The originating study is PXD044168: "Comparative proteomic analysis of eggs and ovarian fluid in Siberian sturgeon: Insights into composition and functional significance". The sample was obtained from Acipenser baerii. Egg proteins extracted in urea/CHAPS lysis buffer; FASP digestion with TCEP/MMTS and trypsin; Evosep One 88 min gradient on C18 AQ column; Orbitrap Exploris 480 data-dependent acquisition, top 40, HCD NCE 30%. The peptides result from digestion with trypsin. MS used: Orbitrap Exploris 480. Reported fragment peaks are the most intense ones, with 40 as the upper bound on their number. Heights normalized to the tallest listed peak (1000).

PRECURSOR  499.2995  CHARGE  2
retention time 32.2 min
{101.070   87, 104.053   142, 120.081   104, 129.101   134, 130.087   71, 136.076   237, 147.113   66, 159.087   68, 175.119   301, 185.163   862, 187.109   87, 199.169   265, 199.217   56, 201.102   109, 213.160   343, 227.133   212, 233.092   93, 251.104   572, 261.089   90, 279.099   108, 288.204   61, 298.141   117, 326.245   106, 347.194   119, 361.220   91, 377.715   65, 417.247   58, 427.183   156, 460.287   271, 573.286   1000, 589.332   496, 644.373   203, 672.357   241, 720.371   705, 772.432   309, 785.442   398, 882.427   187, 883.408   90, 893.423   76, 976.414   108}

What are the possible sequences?
VILVPEAEK [0.99]

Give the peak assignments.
{"y1-H2O+": 129.10, "y1-NH3+": 130.09, "y1+": 147.11, "a2+": 185.16, "b2+": 213.16, "int. PEA": 298.14, "b3+": 326.25, "y3+": 347.19, "int. PEAE": 427.18, "y5+": 573.29, "y6+": 672.36, "y7+": 785.44}

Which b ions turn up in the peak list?
b2 and b3.

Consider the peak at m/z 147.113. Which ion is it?
The peak at m/z 147.113 belongs to y1+, i.e. the last residue (K), charge 1+.

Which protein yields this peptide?
Synaptic vesicle membrane protein VAT-1-like (EOD39_1406, A0A444UCC5, Acipenser ruthenus), residues 382 to 390 (shared; other genes: 2).

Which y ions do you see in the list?
y1, y3, y5, y6 and y7.